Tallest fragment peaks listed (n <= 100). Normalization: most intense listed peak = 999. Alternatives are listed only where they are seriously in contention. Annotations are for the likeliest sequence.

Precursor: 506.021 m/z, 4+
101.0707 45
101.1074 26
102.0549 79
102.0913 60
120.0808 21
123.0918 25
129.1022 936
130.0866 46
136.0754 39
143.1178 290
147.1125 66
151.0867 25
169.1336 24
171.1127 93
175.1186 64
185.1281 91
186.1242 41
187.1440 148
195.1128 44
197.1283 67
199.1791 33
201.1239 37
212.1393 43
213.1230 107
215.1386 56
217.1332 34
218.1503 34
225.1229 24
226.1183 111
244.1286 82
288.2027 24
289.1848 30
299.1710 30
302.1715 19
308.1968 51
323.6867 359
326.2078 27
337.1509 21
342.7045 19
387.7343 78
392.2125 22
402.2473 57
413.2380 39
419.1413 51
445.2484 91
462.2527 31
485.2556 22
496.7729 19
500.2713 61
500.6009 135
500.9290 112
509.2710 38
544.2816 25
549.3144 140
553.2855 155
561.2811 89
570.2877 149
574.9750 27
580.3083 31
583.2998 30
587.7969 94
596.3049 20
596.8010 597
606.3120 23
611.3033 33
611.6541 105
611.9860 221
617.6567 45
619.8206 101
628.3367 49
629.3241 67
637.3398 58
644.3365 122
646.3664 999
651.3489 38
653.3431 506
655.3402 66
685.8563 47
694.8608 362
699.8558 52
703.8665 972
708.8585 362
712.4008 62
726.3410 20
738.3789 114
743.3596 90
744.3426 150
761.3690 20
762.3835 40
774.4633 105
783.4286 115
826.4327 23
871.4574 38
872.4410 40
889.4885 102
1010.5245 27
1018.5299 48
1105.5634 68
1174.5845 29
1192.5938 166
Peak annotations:
101.07 → imm Q
101.11 → imm K
102.05 → imm E
129.10 → y1-H2O
130.09 → y1-NH3
136.08 → imm Y
143.12 → a2
147.11 → y1
171.11 → b2
201.12 → y2-NH3
218.15 → y2
289.18 → y3
299.17 → b3
462.25 → y10++
509.27 → y5
561.28 → y12-H2O++
570.29 → y12++
574.98 → y18+++
580.31 → y6
596.30 → b6-NH3
611.30 → y13-NH3++
617.66 → y19+++
619.82 → y13++
651.35 → y7
655.34 → y14++
685.86 → b14++
712.40 → b7
738.38 → y8
762.38 → y16++
783.43 → b8
826.43 → y17++
1010.52 → y11
Possible peptides:
#1 AVQAKDVAVESGKSAAGYAAK - 99%
Formula: C87H145N25O30 | Monoisotopic mass: 2020.0589 Da | Bond coverage: 16 of 20 | Observed mass: 2020.055 Da

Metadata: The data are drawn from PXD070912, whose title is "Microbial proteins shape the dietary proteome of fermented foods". Metaproteomic survey of 17 fermented foods, each analysed in triplicate, to measure how much microbial protein contributes to the food proteome. This subset holds three tempeh runs. Experimental condition: material: tempeh; extract: SDS lysate, S-Trap tryptic peptides. Protein cleavage by trypsin. The mass spectrometer used was Orbitrap Exploris 480, with HCD as the fragmentation method.